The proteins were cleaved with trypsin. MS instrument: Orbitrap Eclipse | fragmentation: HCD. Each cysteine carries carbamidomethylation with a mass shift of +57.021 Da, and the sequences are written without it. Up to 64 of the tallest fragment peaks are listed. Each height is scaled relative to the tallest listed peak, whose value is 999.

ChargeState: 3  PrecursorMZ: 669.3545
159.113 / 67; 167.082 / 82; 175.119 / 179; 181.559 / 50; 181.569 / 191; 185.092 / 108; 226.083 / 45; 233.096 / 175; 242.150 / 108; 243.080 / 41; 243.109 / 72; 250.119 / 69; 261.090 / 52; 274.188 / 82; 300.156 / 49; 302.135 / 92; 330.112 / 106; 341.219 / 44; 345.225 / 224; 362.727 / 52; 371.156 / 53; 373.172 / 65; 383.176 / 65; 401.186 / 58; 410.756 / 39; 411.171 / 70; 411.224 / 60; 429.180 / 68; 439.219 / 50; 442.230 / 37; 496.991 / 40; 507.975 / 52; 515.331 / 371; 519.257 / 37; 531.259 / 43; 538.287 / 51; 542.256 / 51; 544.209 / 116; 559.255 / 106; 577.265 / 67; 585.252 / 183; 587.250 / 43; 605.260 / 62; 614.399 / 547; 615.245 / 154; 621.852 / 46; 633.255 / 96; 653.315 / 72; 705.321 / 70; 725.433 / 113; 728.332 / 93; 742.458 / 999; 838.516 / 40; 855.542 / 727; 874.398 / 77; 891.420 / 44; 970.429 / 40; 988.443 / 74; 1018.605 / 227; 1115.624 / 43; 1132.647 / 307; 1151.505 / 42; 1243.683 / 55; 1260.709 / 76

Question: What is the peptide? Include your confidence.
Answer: EMSVDALQNYLQVK[+42.0106]AVR (prob. 99%)

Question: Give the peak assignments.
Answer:
742.458: y6
855.542: y7
614.399: y5
515.331: y4
1132.647: y9
1018.605: y8
345.225: y3
175.119: y1
233.096: a2
615.245: b6-H2O
544.209: b5-H2O
725.433: y6-NH3
242.150: internal-LQ
330.112: b3-H2O
633.255: b6
728.332: b7-H2O
302.135: internal-SVD
274.188: y2
874.398: b8
1260.709: y10
988.443: b9
243.109: internal-QN
429.180: b4-H2O
373.172: internal-SVDA
605.260: a6
1243.683: y10-NH3
261.090: b2
300.156: internal-DAL
341.219: internal-LQV
1115.624: y9-NH3
1151.505: b10
243.080: b2-H2O
838.516: y7-NH3
970.429: b9-H2O
519.257: internal-LQNY

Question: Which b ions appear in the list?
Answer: b2, b6, b8, b9 and b10.

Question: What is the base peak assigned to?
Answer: m/z 742.458 is labelled y6, which refers to the last 6 residues (QVKAVR), charge 1+.